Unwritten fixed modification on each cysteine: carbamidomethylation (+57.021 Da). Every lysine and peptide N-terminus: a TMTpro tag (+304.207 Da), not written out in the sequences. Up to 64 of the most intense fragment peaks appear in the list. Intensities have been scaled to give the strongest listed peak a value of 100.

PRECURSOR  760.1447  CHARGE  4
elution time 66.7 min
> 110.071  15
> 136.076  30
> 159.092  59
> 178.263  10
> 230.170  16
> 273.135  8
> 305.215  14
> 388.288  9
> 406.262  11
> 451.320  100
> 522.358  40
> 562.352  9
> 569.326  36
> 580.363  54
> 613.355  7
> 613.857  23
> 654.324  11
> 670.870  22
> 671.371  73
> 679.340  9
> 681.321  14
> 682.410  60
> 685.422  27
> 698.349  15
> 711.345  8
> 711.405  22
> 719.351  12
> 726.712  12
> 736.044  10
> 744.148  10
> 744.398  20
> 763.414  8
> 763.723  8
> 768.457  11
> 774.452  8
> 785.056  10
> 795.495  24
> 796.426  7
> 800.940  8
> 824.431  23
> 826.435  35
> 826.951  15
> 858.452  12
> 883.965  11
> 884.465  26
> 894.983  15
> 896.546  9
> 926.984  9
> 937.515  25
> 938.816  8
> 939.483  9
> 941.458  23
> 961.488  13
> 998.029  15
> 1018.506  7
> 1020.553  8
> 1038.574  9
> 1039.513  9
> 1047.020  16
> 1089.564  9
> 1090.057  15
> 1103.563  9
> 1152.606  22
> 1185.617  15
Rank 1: TYILTCEHDVLRDDGIM(ox)YAK
P(correct): 0.99
Other contenders: none found
Modified residues: oxidation on M17
Molecular formula: C121[13C]14H215N29[15N]4O41S2
Calculated monoisotopic mass: 3036.5546 Da
Error: -1.6 ppm
Explained intensity: 46%
Backbone bonds with an ion: 14 of 19
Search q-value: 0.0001
Source protein: Neutral cholesterol ester hydrolase 1 (Nceh1, Q8BLF1)
Protein positions: 340-359
Taxon: Mus musculus
Residues whose order the peaks leave open: C6-E7, V10-D14
Labelled peaks:
  451.320 y1 +K
  522.358 y2 +A
  685.422 y3 +Y
  800.940 y11²⁺
  858.452 y12²⁺ +D
  926.984 y13²⁺ +H
  406.262 b1 +T
  569.326 b2 +Y
  682.410 b3 +I
  795.495 b4 +L
  896.546 b5 +T
  1185.617 b7 +CE
  719.351 b9²⁺ +HD
  1018.506 b14²⁺
  679.340 b14³⁺
  1047.020 b15²⁺ +G
  698.349 b15³⁺
  1103.563 b16²⁺ +I
  736.044 b16³⁺
  785.056 b17³⁺ +M(ox)
  768.457 y4-CH4SO
  894.983 y13-CH4SO²⁺
  744.148 precursor-CH4SO⁴⁺
  110.071 imm H
  136.076 imm Y
  305.215 whole tag
  744.398 precursor-CH4SO⁴⁺ M+1

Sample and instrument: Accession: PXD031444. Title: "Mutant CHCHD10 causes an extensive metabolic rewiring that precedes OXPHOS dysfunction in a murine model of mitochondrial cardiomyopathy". Organism(s): Mus musculus. The sample: material: heart. The sample was digested using trypsin. Measured on Orbitrap Fusion Lumos (HCD).